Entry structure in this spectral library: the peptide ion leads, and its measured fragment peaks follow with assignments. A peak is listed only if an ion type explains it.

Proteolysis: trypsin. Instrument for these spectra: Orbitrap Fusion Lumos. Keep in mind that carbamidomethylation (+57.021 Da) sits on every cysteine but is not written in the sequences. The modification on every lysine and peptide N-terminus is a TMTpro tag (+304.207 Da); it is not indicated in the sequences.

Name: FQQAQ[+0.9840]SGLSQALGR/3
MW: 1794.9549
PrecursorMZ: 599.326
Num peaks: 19
232.1403 23 y2+
305.2145 21 tag ion
345.2246 19 y3+
416.2612 31 y4+
452.2827 79 b1+
544.3196 23 y5+
580.3398 100 b2+
631.3501 94 y6+
708.3995 54 b3+
744.4335 16 y7+
762.4074 19 b4-NH3+
779.4352 20 b4+
801.4525 58 y8+
888.4860 99 y9+
908.4791 20 b5+
999.5188 13 y10-H2O+
1017.5330 52 y10+
1052.5369 15 b7+
1088.5629 11 y11+
Confidence: near certain, 99%

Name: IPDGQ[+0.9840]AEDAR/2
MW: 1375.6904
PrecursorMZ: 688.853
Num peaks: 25
229.1291 6 y2-NH3+
246.1557 100 y2+
305.2141 26 tag ion
316.1136 3 internal AED
344.1563 3 y3-NH3+
361.1832 10 y3+
390.3034 40 a1+
399.1502 5 internal PDGQ[+0.9840]
418.2986 90 b1+
470.1843 3 internal PDGQ[+0.9840]A
490.2257 3 y4+
561.2617 17 y5+
599.2269 4 internal PDGQ[+0.9840]AE
630.3785 17 b3+
679.8440 3 parent-H2O++
729.3080 2 y7-H2O+
747.3261 84 y7+
816.4372 7 b5+
845.3204 2 y8-NH3+
862.3487 4 y8+
887.4785 3 b6+
942.3810 7 y9-NH3+
959.4048 84 y9+
1016.5198 3 b7+
1131.5452 16 b8+
Confidence: near certain, 98%